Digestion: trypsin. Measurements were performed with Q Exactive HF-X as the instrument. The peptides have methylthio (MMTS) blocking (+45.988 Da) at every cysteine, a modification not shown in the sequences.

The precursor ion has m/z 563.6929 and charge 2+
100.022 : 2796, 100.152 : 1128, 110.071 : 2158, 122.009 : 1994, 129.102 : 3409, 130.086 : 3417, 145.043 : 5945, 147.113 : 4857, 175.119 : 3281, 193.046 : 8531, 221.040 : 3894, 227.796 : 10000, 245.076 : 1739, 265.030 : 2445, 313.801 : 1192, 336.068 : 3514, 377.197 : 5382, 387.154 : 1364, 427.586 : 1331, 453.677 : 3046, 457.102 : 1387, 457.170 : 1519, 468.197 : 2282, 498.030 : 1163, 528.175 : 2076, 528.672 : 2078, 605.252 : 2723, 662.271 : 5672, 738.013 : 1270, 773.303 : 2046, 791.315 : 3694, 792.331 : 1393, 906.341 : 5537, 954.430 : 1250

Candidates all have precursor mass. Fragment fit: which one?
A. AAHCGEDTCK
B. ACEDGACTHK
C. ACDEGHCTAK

Pick C, ACDEGHCTAK.

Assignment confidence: 0.99
Matched peaks:
147.113 y1
468.197 y4
605.252 y5
662.271 y6
791.315 y7
906.341 y8
453.677 y8 2+
528.175 y9 2+
221.040 b2
336.068 b3
129.102 y1-H2O
130.086 y1-NH3
773.303 y7-H2O
387.154 y7-H2O 2+
193.046 a2
245.076 int. DE
265.030 int. CD
110.071 imm H
528.672 y9 2+ iso1